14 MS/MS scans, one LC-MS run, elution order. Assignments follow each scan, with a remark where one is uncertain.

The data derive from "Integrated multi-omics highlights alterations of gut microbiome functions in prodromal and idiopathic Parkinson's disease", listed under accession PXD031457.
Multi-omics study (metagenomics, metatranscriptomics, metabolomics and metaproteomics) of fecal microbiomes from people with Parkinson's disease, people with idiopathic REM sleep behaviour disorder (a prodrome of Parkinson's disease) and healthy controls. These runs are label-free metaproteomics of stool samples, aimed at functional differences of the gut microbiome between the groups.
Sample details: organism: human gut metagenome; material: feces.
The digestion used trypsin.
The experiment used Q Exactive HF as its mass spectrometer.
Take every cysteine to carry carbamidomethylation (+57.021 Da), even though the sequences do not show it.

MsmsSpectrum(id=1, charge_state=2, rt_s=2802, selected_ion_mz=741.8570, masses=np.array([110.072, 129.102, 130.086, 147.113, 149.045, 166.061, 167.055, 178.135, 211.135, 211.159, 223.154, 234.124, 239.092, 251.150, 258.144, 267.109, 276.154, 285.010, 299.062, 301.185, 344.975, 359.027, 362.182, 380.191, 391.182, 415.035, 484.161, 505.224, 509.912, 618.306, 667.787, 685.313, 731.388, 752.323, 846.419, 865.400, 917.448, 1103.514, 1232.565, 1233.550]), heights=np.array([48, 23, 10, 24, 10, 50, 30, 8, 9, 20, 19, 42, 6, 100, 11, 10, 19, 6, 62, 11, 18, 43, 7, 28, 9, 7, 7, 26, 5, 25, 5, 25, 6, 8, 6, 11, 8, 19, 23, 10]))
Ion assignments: 110.072: imm H | 129.102: y1-H2O | 130.086: y1-NH3 | 147.113: y1 | 223.154: a2 | 251.150: b2 | 258.144: y2-H2O | 267.109: int HE | 276.154: y2 | 362.182: b3-H2O | 380.191: b3 | 391.182: y3 | 505.224: y4 | 618.306: y5 | 685.313: y12++ | 731.388: y6 | 752.323: b7 | 846.419: y7 | 865.400: b8 | 917.448: y8 | 1103.514: y10 | 1232.565: y11
Shortlist:
#1 LHEGEADLINN[Deamidated]EK, 98%
Modified residues: deamidation on N11
Mass error: -0.2 ppm
Backbone bonds with an ion: 11 of 12
Residues the ladder does not order: G4-E5

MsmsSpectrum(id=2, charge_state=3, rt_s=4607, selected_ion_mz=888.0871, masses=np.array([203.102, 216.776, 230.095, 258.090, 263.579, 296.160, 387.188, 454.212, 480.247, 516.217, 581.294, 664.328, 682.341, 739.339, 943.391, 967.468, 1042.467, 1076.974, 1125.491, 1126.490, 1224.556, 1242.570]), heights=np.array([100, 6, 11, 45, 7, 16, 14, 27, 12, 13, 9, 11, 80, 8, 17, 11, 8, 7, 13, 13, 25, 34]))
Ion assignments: 203.102: y2 | 230.095: int PC-CO | 258.090: int PC | 296.160: int TPP | 387.188: y4 | 454.212: int VPCP | 480.247: int PSTPP | 516.217: b4 | 581.294: int PSTPPT | 664.328: y7-H2O | 682.341: y7 | 943.391: b8 | 967.468: y10 | 1042.467: b9 | 1125.491: b10-H2O | 1126.490: b10-NH3 | 1224.556: b11-H2O | 1242.570: b11
Shortlist:
#1 HYTNPSQDVTVPCPVPSTPPTPSPS, 90%
Modified residues: only the fixed ones
Mass error: +0.5 ppm
Backbone bonds with an ion: 8 of 24
Peptide ends: one end was not made by the enzyme
Residues the ladder does not order: H1-N4, P5-D8, T10-V11, P12-V15, P16-T18, P19-T21, P22-S23, P24-S25

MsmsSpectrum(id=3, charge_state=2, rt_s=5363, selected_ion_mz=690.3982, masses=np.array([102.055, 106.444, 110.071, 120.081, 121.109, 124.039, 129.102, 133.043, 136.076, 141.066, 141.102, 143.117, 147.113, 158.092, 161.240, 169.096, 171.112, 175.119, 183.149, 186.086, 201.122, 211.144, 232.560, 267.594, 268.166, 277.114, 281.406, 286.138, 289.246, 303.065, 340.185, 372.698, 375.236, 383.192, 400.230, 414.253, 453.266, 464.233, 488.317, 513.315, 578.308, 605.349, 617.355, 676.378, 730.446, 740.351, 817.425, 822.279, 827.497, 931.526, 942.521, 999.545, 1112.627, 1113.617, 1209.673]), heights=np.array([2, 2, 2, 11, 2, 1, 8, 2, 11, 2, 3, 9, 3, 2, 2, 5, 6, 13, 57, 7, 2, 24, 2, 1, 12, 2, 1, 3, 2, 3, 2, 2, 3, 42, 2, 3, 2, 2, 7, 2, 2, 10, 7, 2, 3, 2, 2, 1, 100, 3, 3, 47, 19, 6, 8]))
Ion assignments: 141.102: int AP-CO | 143.117: a2 | 158.092: y1-NH3 | 169.096: int AP | 171.112: b2 | 175.119: y1 | 183.149: int PL-CO | 201.122: int VT | 211.144: int PL | 268.166: b3 | 286.138: int LGD | 375.236: y3 | 383.192: int PLGD | 414.253: y7++ | 605.349: y11++ | 617.355: y5 | 730.446: y6 | 827.497: y7 | 942.521: y8 | 999.545: y9 | 1112.627: y10 | 1209.673: y11
Shortlist:
#1 VAPLGDPIE[Methyl]VTVR, 40%

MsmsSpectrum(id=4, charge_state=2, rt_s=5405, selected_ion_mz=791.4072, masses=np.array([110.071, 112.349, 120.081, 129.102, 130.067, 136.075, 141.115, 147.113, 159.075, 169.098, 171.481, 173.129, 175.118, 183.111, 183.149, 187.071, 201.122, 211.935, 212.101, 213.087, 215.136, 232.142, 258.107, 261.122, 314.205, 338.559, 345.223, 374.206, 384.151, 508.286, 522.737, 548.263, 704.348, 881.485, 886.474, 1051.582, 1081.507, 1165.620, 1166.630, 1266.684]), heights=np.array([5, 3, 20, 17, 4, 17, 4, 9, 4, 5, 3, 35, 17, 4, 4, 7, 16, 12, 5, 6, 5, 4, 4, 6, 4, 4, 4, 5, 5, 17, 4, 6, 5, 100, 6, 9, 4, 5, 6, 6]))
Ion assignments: 136.075: imm Y | 159.075: a2 | 175.118: y1 | 187.071: b2 | 232.142: y2 | 258.107: int EQ | 261.122: int PY | 345.223: y3 | 374.206: int IPY | 508.286: y4 | 881.485: y7 | 1051.582: y9 | 1165.620: y10 | 1166.630: y10 M+1 | 1266.684: y11
Shortlist:
#1 GEQTNGIPYIYLGR at M+1, 99%
Modified residues: none
Backbone bonds with an ion: 9 of 13
Residues the ladder does not order: G1-E2, G6-I7, P8-I10

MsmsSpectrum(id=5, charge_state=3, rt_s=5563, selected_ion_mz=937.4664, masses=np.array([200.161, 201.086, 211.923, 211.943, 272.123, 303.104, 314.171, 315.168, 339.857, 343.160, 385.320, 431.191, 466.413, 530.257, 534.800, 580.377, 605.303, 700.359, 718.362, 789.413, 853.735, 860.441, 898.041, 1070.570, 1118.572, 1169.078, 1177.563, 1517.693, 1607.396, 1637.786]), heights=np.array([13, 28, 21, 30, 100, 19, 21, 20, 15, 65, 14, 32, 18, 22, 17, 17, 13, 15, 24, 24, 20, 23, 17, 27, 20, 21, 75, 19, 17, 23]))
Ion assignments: 272.123: int AEA | 314.171: b3 | 343.160: int NVE | 431.191: int PGFE | 530.257: int PGFEV | 700.359: y6-H2O | 718.362: y6 | 789.413: y7 | 860.441: y8 | 1070.570: y10 | 1169.078: y22-NH3++ | 1177.563: y22++ | 1517.693: y14 | 1637.786: y15-NH3
Shortlist:
#1 IAEAAPGFEVVAHTADCPIAATQNVEK at M+1, 60%

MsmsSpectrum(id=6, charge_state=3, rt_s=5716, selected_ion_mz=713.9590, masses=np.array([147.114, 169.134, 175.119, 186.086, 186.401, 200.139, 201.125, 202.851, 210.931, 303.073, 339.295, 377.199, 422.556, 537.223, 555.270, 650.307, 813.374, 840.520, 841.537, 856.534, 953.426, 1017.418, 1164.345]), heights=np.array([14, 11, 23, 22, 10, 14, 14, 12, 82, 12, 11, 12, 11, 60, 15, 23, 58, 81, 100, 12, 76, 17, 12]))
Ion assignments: 175.119: y1 | 186.086: b2 | 377.199: y3 | 537.223: y4 | 650.307: y5 | 813.374: y6 | 953.426: y8-CH4SO | 1017.418: y8
Shortlist:
#1 ANFEGECSEVGM[Oxidation]YLCMAR, 90%
Modified residues: oxidation on M12
Mass error: +1.0 ppm
Backbone bonds with an ion: 7 of 17
Residues the ladder does not order: A1-N2, F3-V10, G11-M12, M16-A17

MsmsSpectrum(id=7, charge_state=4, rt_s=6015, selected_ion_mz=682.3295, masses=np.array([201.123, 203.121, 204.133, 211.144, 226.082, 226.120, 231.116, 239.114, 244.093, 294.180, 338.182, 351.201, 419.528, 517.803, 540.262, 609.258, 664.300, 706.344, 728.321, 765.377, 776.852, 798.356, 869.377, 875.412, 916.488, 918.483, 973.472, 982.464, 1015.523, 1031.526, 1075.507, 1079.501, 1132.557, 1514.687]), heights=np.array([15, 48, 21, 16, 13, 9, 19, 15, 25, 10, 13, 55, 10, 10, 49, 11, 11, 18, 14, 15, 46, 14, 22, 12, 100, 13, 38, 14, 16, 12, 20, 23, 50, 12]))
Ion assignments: 204.133: y2 | 226.120: int PAG | 244.093: b3-H2O | 294.180: int PVP | 338.182: int TVH | 351.201: y3 | 664.300: y11++ | 728.321: y13++ | 765.377: y7 | 776.852: y14++ | 875.412: b8 | 1075.507: y9
Shortlist:
#1 SSSLYTVHTPVPAGHDYFDEGLFGK at M+2, 90%
Modified residues: none
Backbone bonds with an ion: 8 of 24
Residues the ladder does not order: S1-H8, T9-V11, A13-G14, H15-D16, Y17-F18, D19-L22, G24-K25

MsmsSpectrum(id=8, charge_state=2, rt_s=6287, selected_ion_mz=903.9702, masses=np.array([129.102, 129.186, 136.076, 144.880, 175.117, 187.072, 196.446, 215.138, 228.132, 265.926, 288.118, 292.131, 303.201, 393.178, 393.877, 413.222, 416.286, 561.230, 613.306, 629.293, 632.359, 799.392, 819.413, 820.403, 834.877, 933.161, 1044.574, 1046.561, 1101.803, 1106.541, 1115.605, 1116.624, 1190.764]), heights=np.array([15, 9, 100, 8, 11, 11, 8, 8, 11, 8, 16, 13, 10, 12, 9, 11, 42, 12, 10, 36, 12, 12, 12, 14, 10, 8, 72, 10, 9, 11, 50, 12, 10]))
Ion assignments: 129.102: y1-H2O | 136.076: imm Y | 187.072: int GE | 215.138: int LT | 288.118: int TGE | 292.131: b3 | 303.201: y3 | 393.178: b4 | 413.222: int PAML | 416.286: y4 | 561.230: b6-H2O | 629.293: int PAMLTD | 632.359: y6 | 1044.574: y10 | 1115.605: y11
Shortlist:
#1 GAYTGEIAPAMLTDIGVK, 90%
Modified residues: none
Mass error: +1.4 ppm
Backbone bonds with an ion: 7 of 17
Residues the ladder does not order: G1-Y3, G5-I7, P9-L12, T13-D14, G16-K18

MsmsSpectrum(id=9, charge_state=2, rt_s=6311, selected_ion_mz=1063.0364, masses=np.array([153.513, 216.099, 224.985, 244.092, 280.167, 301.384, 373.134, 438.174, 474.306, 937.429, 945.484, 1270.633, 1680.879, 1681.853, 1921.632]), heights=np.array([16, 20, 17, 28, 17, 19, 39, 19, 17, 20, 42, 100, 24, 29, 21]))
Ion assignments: 216.099: a2 | 244.092: b2 | 373.134: b3 | 1270.633: y12 | 1680.879: y16
Shortlist:
#1 NEEAPVTLGAAVAYEGLYTR at M+1, 60%

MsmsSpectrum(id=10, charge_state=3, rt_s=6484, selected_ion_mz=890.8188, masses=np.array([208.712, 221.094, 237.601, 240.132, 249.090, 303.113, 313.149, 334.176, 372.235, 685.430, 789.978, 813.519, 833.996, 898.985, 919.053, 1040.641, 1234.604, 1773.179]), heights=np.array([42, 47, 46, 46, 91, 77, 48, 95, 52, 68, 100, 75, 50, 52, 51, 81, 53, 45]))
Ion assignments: 221.094: a2 | 249.090: b2 | 313.149: int SPQ | 685.430: y7 | 789.978: y15++ | 813.519: y8 | 1040.641: y10
Shortlist:
#1 M[Oxidation]TTQDLEGISPQSLINIKPVTAAVK, 60%

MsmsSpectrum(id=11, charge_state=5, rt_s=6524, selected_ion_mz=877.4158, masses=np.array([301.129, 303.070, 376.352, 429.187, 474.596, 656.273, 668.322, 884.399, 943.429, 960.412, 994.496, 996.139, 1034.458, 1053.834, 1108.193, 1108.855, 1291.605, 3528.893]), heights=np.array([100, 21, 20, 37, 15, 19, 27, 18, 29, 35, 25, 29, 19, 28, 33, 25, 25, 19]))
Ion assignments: 301.129: b2 | 429.187: b3 | 668.322: y6 | 943.429: y9 | 960.412: b8 | 996.139: y26+++
Shortlist:
#1 YHQVSTDEVYGDLPLDRPDLFFHEDTPIHTSSPYSSSK at M+3, 60%

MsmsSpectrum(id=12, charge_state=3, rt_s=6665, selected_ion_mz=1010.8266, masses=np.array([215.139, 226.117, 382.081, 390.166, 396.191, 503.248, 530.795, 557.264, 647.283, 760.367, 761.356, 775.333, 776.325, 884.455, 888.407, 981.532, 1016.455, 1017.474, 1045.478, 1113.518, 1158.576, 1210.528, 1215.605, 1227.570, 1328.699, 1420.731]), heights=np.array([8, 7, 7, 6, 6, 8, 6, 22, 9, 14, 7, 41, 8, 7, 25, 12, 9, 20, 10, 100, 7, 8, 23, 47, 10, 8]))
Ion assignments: 215.139: int TI | 226.117: int PGA | 390.166: int PYE | 503.248: b4 | 557.264: y11++ | 647.283: int PYEWA | 760.367: b6 | 775.333: y7 | 888.407: y8 | 1016.455: y10 | 1045.478: b9 | 1113.518: y11 | 1158.576: b10 | 1210.528: y12-NH3 | 1227.570: y12
Shortlist:
#1 LPYEWALDGISNTQTINPGALGNNEGER at M+1, 90%
Modified residues: none
Backbone bonds with an ion: 9 of 27
Residues the ladder does not order: L1-E4, W5-A6, L7-G9, S11-I16, G19-A20, G22-R28

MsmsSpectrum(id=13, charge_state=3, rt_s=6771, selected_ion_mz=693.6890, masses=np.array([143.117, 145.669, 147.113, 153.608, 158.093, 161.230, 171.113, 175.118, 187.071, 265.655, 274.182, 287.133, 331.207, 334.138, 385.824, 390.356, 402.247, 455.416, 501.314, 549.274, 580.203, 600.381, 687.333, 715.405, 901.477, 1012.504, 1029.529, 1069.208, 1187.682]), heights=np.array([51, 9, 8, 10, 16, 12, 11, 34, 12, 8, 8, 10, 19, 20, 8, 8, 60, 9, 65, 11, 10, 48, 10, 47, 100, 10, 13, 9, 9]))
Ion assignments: 143.117: a2 | 158.093: y1-NH3 | 171.113: b2 | 175.118: y1 | 187.071: int GE | 287.133: int TNA | 331.207: y3 | 334.138: int FGE | 402.247: y4 | 501.314: y5 | 600.381: y6 | 715.405: y7 | 901.477: y9 | 1012.504: y10-NH3 | 1029.529: y10
Shortlist:
#1 GLFGEFLTNAQGEDVVAGVR, 90%
Modified residues: none
Mass error: +0.9 ppm
Backbone bonds with an ion: 9 of 19
Peptide ends: one end was not made by the enzyme
Residues the ladder does not order: G1-L2, F3-A10, G12-E13, G18-V19

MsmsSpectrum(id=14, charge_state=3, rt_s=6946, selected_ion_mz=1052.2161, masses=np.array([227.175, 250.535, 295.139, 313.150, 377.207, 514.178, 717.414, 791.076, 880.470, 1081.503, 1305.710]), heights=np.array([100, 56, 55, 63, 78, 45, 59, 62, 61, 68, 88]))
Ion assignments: 227.175: b2 | 295.139: int PSQ-H2O | 313.150: int PSQ | 377.207: y3 | 717.414: y7 | 880.470: y8 | 1305.710: y12
Shortlist:
#1 LLYQDTLQYHPTGVAFPSQIYGALVTEK at M+2, 60%